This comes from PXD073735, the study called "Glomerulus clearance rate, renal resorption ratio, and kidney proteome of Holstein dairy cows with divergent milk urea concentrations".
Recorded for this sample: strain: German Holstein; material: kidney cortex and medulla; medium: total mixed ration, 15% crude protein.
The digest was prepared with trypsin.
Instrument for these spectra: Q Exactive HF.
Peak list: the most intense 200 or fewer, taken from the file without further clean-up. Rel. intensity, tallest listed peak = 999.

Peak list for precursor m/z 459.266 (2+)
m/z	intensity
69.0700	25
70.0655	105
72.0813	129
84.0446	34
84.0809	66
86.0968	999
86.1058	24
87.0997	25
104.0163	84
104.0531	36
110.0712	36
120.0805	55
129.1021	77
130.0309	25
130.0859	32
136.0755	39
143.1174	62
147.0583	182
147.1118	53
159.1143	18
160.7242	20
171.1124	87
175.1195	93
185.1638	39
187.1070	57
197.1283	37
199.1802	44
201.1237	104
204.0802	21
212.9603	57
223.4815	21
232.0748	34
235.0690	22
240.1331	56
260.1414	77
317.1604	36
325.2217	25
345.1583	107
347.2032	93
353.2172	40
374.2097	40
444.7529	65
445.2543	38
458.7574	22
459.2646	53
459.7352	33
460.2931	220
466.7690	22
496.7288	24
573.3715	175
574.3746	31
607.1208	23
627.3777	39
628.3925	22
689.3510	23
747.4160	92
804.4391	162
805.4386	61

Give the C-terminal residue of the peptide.
Residue: arginine (R).

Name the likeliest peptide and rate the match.
* IGC(pam)IITAR (95%)

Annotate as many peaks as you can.
86.0968 L/I immonium, 87.0997 L/I immonium M+1, 143.1174 a2, 171.1124 b2, 175.1195 y1, 204.0802 int(GC(pam)-CO), 232.0748 int(GC(pam)), 317.1604 a3, 345.1583 b3, 347.2032 y3, 374.2097 y6++, 459.2646 precursor++, 573.3715 y5, 574.3746 y5 M+1, 747.4160 y6, 804.4391 y7, 805.4386 y7 M+1

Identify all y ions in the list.
y1, y3, y5, y6 and y7.

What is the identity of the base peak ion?
m/z 86.0968 is identified as L/I immonium, representing the immonium ion of leucine or isoleucine.